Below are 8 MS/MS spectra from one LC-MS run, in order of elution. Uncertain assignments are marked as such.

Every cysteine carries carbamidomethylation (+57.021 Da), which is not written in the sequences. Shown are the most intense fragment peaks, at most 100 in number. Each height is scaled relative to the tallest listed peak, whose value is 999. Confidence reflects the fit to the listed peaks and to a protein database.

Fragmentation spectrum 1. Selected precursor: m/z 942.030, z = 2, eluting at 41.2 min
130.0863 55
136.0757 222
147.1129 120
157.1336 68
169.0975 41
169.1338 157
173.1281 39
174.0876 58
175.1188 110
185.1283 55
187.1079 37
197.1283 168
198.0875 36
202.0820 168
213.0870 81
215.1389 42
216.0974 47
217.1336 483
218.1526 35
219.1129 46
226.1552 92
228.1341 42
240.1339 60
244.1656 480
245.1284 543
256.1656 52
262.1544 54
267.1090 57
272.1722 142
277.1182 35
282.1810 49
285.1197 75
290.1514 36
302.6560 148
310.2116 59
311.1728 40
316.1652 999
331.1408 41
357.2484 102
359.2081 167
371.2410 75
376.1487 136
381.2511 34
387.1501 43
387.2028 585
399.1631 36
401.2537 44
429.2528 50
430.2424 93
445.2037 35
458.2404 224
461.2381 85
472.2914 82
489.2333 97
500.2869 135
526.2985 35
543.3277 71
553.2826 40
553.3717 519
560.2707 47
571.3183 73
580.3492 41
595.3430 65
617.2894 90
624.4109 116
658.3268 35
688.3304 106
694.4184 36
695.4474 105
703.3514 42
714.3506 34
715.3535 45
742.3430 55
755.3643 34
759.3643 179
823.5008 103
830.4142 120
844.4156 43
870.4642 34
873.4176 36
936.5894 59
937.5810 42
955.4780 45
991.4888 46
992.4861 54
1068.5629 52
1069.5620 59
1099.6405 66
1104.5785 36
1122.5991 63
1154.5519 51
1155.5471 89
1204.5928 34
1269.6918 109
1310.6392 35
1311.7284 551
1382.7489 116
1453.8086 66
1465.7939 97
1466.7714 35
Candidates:
#1 IAPFAAPDYIQAAPVLPK via the M+1 peak	0.99
Matched intensity: 51%
Bonds covered: 14 of 17
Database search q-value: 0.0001
Marked peaks: y1 at 147.1129 | y2 at 244.1656 | y3 at 357.2484 | y5 at 553.3717 | y6 at 624.4109 | y7 at 695.4474 | y8 at 823.5008 | y9 at 936.5894 | y10 at 1099.6405 | y12 at 1311.7284 | y13 at 1382.7489 | y14 at 1453.8086 | b2 at 185.1283 | b3 at 282.1810 | b4 at 429.2528 | b5 at 500.2869 | b6 at 571.3183 | y1-NH3 at 130.0863 | y2-H2O at 226.1552 | a2 at 157.1336 | a4 at 401.2537 | a5 at 472.2914 | a6 at 543.3277 | int(AAP) at 240.1339 | int(FAA) at 290.1514 | int(PVL) at 310.2116 | int(APF) at 316.1652 | int(PDY) at 376.1487 | int(APVL) at 381.2511 | int(APFA) at 387.2028 | int(PDYI) at 489.2333 | int(PDYIQ) at 617.2894 | int(PDYIQA) at 688.3304 | Imm-Y at 136.0757

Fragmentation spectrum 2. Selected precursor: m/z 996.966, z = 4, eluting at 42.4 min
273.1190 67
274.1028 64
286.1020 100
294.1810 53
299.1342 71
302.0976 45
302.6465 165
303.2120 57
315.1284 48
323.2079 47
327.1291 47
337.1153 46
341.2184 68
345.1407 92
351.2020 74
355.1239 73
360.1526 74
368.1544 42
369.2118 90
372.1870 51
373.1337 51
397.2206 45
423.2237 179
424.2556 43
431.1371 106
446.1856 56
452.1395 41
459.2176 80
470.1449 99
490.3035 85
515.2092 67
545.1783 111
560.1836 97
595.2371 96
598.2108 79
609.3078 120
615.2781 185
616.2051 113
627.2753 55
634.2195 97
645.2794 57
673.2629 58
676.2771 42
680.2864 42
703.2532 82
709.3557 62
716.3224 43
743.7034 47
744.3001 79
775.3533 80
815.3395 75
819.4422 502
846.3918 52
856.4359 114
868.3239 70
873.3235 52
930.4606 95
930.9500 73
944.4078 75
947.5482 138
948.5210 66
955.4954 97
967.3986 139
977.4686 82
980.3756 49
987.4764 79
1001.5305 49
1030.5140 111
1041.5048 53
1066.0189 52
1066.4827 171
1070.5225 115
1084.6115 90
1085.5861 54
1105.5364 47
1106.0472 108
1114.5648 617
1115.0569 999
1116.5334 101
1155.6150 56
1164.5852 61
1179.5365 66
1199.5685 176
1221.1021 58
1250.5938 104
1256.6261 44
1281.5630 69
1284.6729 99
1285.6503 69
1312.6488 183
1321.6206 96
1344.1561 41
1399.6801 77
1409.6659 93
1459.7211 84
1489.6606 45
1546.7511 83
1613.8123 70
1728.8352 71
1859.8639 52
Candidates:
#1 ESSSDGASSTAGTSASSANVPASLMDTLDEAHKPLWFEK via the M+3 peak	0.90
Matched intensity: 48%
Bonds covered: 18 of 38
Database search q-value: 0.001
Marked peaks: y3 at 423.2237 | y4 at 609.3078 | y6 at 819.4422 | y7 at 947.5482 | y8 at 1084.6115 | y9 at 1155.6150 | y10 at 1284.6729 | y11 at 1399.6801 | y13 at 1613.8123 | y14 at 1728.8352 | y15 at 1859.8639 | y15^2+ at 930.4606 | y17^2+ at 1030.5140 | y18^2+ at 1066.0189 | y19^2+ at 1114.5648 | y21^2+ at 1221.1021 | y22^2+ at 1256.6261 | b7 at 634.2195 | b11 at 980.3756 | y14-NH3^2+ at 856.4359 | y19-H2O^2+ at 1105.5364 | y19-NH3^2+ at 1106.0472 | b3-H2O at 286.1020 | b4-H2O at 373.1337 | b6-H2O at 545.1783 | b8-H2O at 703.2532 | int(SAN) at 273.1190 | int(SSAN) at 360.1526 | int(PASL) at 369.2118 | int(SANV) at 372.1870 | int(PLW) at 397.2206 | int(PASLMD) at 615.2781 | y19^2+ isotope at 1115.0569

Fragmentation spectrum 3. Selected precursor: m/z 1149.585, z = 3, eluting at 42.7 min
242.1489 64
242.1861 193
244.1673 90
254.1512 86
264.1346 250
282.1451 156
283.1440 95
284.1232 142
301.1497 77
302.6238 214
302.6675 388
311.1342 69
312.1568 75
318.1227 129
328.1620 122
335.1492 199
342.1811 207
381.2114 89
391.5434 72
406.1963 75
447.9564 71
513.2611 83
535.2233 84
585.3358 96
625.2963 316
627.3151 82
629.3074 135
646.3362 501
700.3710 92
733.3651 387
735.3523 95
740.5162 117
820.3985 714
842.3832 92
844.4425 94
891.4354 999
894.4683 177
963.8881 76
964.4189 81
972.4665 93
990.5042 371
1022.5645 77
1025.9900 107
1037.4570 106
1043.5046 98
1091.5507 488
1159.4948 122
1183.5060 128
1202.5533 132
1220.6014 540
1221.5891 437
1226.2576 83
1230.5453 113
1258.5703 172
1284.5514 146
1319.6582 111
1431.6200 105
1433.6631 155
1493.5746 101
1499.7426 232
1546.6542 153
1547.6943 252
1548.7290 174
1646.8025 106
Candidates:
#1 LKPPFPADVGLFGCPTTVNNVETVASSPTICR via the M+2 peak	0.65
#2 LKPPFPADVGLFGCPTTVN(deam)NVETVASSPTICR via the M+1 peak	0.15
#3 LKPPFPADVGLFGCPTTVNN(deam)VETVASSPTICR via the M+1 peak	0.10
Either deamidation, or the instrument picked a heavier isotope.
Marked peaks (top candidate): y2 at 335.1492 | y5 at 646.3362 | y6 at 733.3651 | y7 at 820.3985 | y8 at 891.4354 | y9 at 990.5042 | y10 at 1091.5507 | y11 at 1220.6014 | y12 at 1319.6582 | y15 at 1646.8025 | b2 at 242.1861 | b10 at 1022.5645 | y2-NH3 at 318.1227 | y5-NH3 at 629.3074 | int(PAD) at 284.1232 | int(VNN) at 328.1620 | int(PPF) at 342.1811 | int(PPFPAD) at 625.2963 | int(PFPADV) at 627.3151

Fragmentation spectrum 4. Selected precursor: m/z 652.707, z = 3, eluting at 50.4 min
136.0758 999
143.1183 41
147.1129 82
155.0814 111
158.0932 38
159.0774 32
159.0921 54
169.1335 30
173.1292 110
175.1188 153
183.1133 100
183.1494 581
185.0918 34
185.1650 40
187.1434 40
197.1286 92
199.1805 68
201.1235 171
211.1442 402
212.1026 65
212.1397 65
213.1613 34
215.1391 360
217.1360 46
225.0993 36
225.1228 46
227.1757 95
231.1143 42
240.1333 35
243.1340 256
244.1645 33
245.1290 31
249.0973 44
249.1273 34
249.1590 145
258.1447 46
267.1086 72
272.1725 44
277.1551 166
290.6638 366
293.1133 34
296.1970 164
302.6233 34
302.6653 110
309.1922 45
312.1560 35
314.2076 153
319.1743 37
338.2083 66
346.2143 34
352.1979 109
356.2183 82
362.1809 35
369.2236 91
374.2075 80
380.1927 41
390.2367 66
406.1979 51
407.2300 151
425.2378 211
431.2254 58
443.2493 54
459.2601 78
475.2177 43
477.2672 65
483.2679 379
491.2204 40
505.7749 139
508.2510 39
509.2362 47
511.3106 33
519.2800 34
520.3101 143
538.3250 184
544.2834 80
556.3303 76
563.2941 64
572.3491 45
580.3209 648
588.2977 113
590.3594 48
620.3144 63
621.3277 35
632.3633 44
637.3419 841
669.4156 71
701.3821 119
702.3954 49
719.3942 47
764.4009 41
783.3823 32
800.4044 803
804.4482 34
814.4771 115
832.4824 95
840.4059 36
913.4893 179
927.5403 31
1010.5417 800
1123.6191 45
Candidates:
#1 ELLSLLYLPLYGPGGPPR via the M+1 peak	0.99
Matched intensity: 79%
Bonds covered: 15 of 17
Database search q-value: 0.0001
Marked peaks: y1 at 175.1188 | y2 at 272.1725 | y3 at 369.2236 | y5 at 483.2679 | y6 at 580.3209 | y6^2+ at 290.6638 | y7 at 637.3419 | y7^2+ at 319.1743 | y8 at 800.4044 | y9 at 913.4893 | y10 at 1010.5417 | y10^2+ at 505.7749 | y11 at 1123.6191 | b2 at 243.1340 | b3 at 356.2183 | b4 at 443.2493 | b5 at 556.3303 | b6 at 669.4156 | b7 at 832.4824 | y1-NH3 at 158.0932 | y3-NH3 at 352.1979 | y6-NH3 at 563.2941 | y7-NH3 at 620.3144 | y8-NH3 at 783.3823 | b2-H2O at 225.1228 | b3-H2O at 338.2083 | b4-H2O at 425.2378 | b5-H2O at 538.3250 | b7-H2O at 814.4771 | a2 at 215.1391 | int(GP) at 155.0814 | int(LS-CO) at 173.1292 | int(LS-H2O) at 183.1133 | int(LP-CO) at 183.1494 | int(LL-CO) at 199.1805 | int(LS) at 201.1235 | int(LP) at 211.1442 | int(GPG) at 212.1026 | int(LL) at 227.1757 | int(LY-CO) at 249.1590 | int(LY) at 277.1551 | int(LLS-H2O) at 296.1970 | int(LLS) at 314.2076 | int(YLP) at 374.2075 | int(LLY) at 390.2367 | int(PLYG) at 431.2254 | int(SLLY) at 477.2672 | Imm-Y at 136.0758

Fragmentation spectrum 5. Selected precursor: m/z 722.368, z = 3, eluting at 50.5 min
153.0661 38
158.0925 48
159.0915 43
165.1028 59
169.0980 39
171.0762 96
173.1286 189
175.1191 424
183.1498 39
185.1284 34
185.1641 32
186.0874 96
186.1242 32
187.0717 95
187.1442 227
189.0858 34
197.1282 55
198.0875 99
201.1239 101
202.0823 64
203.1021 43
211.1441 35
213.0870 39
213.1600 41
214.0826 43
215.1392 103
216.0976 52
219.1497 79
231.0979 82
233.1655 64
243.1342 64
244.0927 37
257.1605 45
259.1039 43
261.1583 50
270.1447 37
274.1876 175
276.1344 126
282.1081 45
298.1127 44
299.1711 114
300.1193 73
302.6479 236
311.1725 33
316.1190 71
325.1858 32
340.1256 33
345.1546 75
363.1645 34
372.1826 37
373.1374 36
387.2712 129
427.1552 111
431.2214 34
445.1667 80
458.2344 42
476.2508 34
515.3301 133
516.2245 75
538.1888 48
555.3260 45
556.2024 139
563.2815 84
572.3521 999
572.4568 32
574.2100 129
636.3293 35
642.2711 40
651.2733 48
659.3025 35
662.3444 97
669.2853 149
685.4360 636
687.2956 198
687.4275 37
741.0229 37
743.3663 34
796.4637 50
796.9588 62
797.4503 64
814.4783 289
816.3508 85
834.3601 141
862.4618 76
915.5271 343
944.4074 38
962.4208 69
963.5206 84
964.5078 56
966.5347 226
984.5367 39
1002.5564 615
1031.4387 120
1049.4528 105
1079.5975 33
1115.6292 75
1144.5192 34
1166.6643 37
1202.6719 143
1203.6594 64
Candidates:
#1 SGGGGEELFQSLSTELGQLVR via the M+1 peak	0.99
Matched intensity: 73%
Bonds covered: 17 of 20
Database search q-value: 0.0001
Marked peaks: y1 at 175.1191 | y2 at 274.1876 | y3 at 387.2712 | y4 at 515.3301 | y5 at 572.3521 | y6 at 685.4360 | y7 at 814.4783 | y8 at 915.5271 | y9 at 1002.5564 | y11 at 1202.6719 | b3 at 202.0823 | b4 at 259.1039 | b6 at 445.1667 | b7 at 574.2100 | b8 at 687.2956 | b9 at 834.3601 | b10 at 962.4208 | b11 at 1049.4528 | y1-NH3 at 158.0925 | y2-NH3 at 257.1605 | y5-NH3 at 555.3260 | y7-H2O at 796.4637 | y7-NH3 at 797.4503 | b5-H2O at 298.1127 | b6-H2O at 427.1552 | b7-H2O at 556.2024 | b8-H2O at 669.2853 | b9-H2O at 816.3508 | b10-H2O at 944.4074 | b11-H2O at 1031.4387 | b12-H2O at 1144.5192 | a8 at 659.3025 | int(ST-H2O) at 171.0762 | int(SL-CO) at 173.1286 | int(LV-CO) at 185.1641 | int(GQ) at 186.0874 | int(GE) at 187.0717 | int(ST) at 189.0858 | int(QS-H2O) at 198.0875 | int(SL) at 201.1239 | int(TE-CO) at 203.1021 | int(TE-H2O) at 213.0870 | int(LV) at 213.1600 | int(EL-CO) at 215.1392 | int(QS) at 216.0976 | int(TE) at 231.0979 | int(LF-CO) at 233.1655 | int(EL) at 243.1342 | int(GGE) at 244.0927 | int(LF) at 261.1583 | int(FQ) at 276.1344 | int(LGQ) at 299.1711 | int(FQS-H2O) at 345.1546 | int(FQS) at 363.1645 | int(GGEE) at 373.1374 | int(LFQS) at 476.2508

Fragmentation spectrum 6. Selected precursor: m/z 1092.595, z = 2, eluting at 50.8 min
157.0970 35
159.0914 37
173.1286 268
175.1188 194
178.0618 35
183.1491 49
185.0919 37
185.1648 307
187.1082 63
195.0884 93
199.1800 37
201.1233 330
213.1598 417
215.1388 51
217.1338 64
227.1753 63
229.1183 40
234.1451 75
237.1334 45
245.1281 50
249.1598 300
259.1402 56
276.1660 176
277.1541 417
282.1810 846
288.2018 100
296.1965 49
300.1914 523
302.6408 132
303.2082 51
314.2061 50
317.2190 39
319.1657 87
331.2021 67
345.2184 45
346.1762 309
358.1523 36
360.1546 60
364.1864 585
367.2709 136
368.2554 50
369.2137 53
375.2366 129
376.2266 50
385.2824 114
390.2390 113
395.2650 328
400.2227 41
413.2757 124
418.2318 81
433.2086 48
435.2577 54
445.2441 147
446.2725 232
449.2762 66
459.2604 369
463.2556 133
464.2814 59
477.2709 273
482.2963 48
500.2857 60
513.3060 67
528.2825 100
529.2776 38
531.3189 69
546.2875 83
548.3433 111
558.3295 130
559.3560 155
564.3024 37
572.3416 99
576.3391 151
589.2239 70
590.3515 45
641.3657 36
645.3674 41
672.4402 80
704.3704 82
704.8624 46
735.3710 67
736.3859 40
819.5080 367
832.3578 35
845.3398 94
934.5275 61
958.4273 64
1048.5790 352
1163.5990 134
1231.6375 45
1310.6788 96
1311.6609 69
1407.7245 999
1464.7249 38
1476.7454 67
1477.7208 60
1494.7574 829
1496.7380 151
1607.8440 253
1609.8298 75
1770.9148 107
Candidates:
#1 LVSIYISPFDNDFLLAVTR via the M+1 peak	0.99
Matched intensity: 76%
Bonds covered: 17 of 18
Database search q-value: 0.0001
Marked peaks: y1 at 175.1188 | y2 at 276.1660 | y3 at 375.2366 | y4 at 446.2725 | y5 at 559.3560 | y6 at 672.4402 | y7 at 819.5080 | y8 at 934.5275 | y9 at 1048.5790 | y10 at 1163.5990 | y11 at 1310.6788 | y12 at 1407.7245 | y12^2+ at 704.3704 | y13 at 1494.7574 | y14 at 1607.8440 | y15 at 1770.9148 | b2 at 213.1598 | b3 at 300.1914 | b4 at 413.2757 | b5 at 576.3391 | y2-NH3 at 259.1402 | y13-H2O at 1476.7454 | y13-NH3 at 1477.7208 | b3-H2O at 282.1810 | b4-H2O at 395.2650 | b5-H2O at 558.3295 | b11-H2O at 1231.6375 | a2 at 185.1648 | a4 at 385.2824 | a5 at 548.3433 | int(SP-CO) at 157.0970 | int(SI-CO) at 173.1286 | int(SP) at 185.0919 | int(VS) at 187.1082 | int(LL-CO) at 199.1800 | int(SI) at 201.1233 | int(PF-CO) at 217.1338 | int(LL) at 227.1753 | int(PF) at 245.1281 | int(IY-CO) at 249.1598 | int(IY) at 277.1541 | int(SIY-H2O) at 346.1762 | int(PFD) at 360.1546 | int(SIY) at 364.1864 | int(IYI) at 390.2390 | int(ISPF) at 445.2441 | int(VSIY) at 463.2556 | int(SIYI) at 477.2709 | int(PFDND) at 589.2239

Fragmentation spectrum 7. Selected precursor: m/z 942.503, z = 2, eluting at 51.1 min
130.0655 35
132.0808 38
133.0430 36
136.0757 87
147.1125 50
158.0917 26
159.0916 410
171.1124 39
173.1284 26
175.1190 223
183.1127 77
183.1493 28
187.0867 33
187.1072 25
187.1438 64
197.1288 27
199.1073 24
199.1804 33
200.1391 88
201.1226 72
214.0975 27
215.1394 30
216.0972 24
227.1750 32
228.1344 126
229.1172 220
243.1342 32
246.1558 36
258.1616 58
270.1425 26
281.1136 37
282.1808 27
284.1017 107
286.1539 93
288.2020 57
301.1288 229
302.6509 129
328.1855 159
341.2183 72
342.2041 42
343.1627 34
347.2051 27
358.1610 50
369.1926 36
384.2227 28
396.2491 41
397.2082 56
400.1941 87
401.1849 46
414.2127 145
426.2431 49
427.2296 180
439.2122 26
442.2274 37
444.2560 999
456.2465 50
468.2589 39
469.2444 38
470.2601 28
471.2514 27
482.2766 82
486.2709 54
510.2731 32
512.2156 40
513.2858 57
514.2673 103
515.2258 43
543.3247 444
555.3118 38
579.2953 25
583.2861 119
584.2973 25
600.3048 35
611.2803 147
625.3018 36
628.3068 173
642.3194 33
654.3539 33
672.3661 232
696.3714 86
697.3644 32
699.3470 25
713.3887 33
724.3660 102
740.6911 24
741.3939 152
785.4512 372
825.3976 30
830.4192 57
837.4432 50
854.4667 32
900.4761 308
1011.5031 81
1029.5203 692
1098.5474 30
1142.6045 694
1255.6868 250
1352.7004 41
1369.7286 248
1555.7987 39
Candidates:
#1 LDVWNLIEDIEVPTAR via the M+1 peak	0.99
Matched intensity: 78%
Bonds covered: 14 of 15
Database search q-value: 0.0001
Marked peaks: y1 at 175.1190 | y2 at 246.1558 | y3 at 347.2051 | y4 at 444.2560 | y5 at 543.3247 | y6 at 672.3661 | y7 at 785.4512 | y8 at 900.4761 | y9 at 1029.5203 | y10 at 1142.6045 | y11 at 1255.6868 | y12 at 1369.7286 | y13 at 1555.7987 | b2 at 229.1172 | b3 at 328.1855 | b4 at 514.2673 | b5 at 628.3068 | b6 at 741.3939 | b9 at 1098.5474 | y1-NH3 at 158.0917 | y4-H2O at 426.2431 | y4-NH3 at 427.2296 | y6-H2O at 654.3539 | y8-NH3^2+ at 442.2274 | y9-H2O at 1011.5031 | y12-NH3 at 1352.7004 | b5-NH3 at 611.2803 | b6-NH3 at 724.3660 | b7-NH3 at 837.4432 | a2 at 201.1226 | a4 at 486.2709 | int(PT-CO) at 171.1124 | int(VP) at 197.1288 | int(PT) at 199.1073 | int(LI-CO) at 199.1804 | int(NL-CO) at 200.1391 | int(IE-CO) at 215.1394 | int(LI) at 227.1750 | int(NL) at 228.1344 | int(IE) at 243.1342 | int(VW-CO) at 258.1616 | int(PTA) at 270.1425 | int(VW) at 286.1539 | int(WN) at 301.1288 | int(NLI) at 341.2183 | int(IEV) at 342.2041 | int(IED) at 358.1610 | int(WNL) at 414.2127 | int(NLIE) at 470.2601 | int(DVWN) at 515.2258 | Imm-W at 159.0916

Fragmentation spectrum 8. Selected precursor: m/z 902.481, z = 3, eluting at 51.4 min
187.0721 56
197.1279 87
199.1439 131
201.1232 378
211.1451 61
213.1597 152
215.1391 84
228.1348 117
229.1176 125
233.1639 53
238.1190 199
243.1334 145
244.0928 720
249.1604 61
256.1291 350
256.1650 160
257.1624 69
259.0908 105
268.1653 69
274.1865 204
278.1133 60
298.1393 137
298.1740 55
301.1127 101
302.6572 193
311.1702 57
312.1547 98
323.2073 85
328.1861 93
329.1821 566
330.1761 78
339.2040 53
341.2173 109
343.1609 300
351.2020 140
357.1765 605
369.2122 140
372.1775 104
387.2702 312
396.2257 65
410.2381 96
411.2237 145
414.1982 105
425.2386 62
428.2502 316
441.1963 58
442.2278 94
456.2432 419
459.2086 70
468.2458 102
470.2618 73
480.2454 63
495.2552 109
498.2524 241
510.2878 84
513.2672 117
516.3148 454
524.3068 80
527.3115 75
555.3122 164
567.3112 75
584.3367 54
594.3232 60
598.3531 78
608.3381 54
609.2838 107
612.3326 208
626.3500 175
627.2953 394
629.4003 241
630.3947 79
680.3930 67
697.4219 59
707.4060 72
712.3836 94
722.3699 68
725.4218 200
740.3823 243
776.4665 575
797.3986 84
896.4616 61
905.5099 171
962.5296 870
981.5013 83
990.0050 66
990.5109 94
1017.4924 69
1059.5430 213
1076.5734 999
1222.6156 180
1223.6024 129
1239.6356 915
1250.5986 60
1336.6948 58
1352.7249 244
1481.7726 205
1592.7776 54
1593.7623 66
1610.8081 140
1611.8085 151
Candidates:
#1 GADIVVGLPASLEELYNGEFIEIVR via the M+2 peak	0.99
Matched intensity: 75%
Bonds covered: 18 of 24
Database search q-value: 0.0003
Marked peaks: y2 at 274.1865 | y3 at 387.2702 | y4 at 516.3148 | y5 at 629.4003 | y6 at 776.4665 | y7 at 905.5099 | y8 at 962.5296 | y9 at 1076.5734 | y10 at 1239.6356 | y11 at 1352.7249 | y12 at 1481.7726 | y13 at 1610.8081 | y17^2+ at 990.0050 | b3 at 244.0928 | b4 at 357.1765 | b5 at 456.2432 | b6 at 555.3122 | b7 at 612.3326 | b8 at 725.4218 | y2-NH3 at 257.1624 | y9-NH3 at 1059.5430 | y10-NH3 at 1222.6156 | y13-H2O at 1592.7776 | y13-NH3 at 1593.7623 | y13-NH3^2+ at 797.3986 | y17-NH3^2+ at 981.5013 | b7-H2O at 594.3232 | b8-H2O at 707.4060 | a4 at 329.1821 | a5 at 428.2502 | a7 at 584.3367 | a8 at 697.4219 | int(AD) at 187.0721 | int(VV) at 199.1439 | int(SL) at 201.1232 | int(LP) at 211.1451 | int(IV) at 213.1597 | int(LE-CO) at 215.1391 | int(DI) at 229.1176 | int(PAS-H2O) at 238.1190 | int(LE) at 243.1334 | int(PAS) at 256.1291 | int(VVG) at 256.1650 | int(EE) at 259.0908 | int(GLP) at 268.1653 | int(YN) at 278.1133 | int(NGE) at 301.1127 | int(DIV) at 328.1861 | int(GLPA) at 339.2040 | int(LPAS) at 369.2122 | int(LEE) at 372.1775 | int(SLEE) at 459.2086 | int(PASLE) at 498.2524 | int(PASLEE) at 627.2953 | y17^2+ isotope at 990.5109 | y13 isotope at 1611.8085

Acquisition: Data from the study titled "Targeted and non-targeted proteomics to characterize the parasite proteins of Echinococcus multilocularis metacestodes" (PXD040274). Sampled organism(s): Echinococcus multilocularis. Sample details: material: metacestode vesicle tissue; method: nanoLC C18, Q Exactive, data-dependent label-free. The proteins underwent trypsin digestion. Fragmentation used: HCD.